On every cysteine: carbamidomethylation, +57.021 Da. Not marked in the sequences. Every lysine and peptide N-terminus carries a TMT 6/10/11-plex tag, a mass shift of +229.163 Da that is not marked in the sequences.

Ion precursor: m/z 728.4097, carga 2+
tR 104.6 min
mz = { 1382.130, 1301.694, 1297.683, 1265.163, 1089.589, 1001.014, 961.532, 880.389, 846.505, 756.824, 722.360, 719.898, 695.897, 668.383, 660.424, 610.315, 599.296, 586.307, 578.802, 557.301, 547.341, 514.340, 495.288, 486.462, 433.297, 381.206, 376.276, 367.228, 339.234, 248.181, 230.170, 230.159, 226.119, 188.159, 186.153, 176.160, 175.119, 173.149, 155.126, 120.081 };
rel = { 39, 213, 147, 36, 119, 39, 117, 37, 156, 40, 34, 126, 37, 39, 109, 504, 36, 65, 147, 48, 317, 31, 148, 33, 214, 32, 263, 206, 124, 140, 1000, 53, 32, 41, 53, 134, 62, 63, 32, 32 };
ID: HQDWLNGK
Probability correct: 99%
Alternatives: none
PTMs: only the fixed ones | Chemical formula: C60[13C]8H104N16[15N]2O17 | Calculated monoisotopic mass: 1454.8036 Da | Peptide ends: one end was not made by the enzyme | Residues whose order the peaks leave open: none
Identified fragments: 230.170 intact tag, 339.234 a1, 367.228 b1, 376.276 y1, 433.297 y2, 495.288 b2, 547.341 y3, 610.315 b3, 660.424 y4, 719.898 p-17^2, 846.505 y5, 961.532 y6, 1089.589 y7

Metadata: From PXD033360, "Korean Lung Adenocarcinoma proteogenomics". The sample under study is from Homo sapiens. The enzyme used for digestion was trypsin. Precursors were fragmented using HCD; instrument: Q Exactive.